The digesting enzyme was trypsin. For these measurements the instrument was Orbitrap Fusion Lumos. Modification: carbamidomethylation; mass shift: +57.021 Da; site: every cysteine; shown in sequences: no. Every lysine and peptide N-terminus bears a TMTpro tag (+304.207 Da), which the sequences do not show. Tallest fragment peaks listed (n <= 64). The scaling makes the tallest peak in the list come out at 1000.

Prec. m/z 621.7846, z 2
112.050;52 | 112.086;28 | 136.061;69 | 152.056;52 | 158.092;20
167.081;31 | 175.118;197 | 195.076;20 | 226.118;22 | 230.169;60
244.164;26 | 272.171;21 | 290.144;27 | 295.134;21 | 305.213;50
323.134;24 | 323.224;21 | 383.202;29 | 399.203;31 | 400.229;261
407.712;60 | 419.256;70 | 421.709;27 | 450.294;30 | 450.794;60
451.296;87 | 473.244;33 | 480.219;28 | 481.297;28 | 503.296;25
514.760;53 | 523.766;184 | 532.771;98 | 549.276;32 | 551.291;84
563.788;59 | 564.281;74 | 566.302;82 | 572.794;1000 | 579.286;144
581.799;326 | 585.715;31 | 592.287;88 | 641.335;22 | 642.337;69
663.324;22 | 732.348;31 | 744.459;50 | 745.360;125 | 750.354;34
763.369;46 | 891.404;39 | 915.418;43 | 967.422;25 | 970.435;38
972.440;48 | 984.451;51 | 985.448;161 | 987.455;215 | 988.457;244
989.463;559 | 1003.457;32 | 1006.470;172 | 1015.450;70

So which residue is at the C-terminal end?
R, arginine.

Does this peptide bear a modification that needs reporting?
Yes. The peptide carries the following: phosphorylation on S4.

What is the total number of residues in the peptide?
7 residues long.

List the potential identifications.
{"NCPS(+79.97)PQR": 0.95}

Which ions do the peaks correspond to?
112.086 imm(R-NH3)
158.092 y1-NH3
175.118 y1
305.213 whole tag
383.202 y3-NH3
400.229 y3
419.256 b1
551.291 a2
566.302 y5-H3PO4
572.794 precursor-H3PO4^2+
579.286 b2
745.360 b4-H3PO4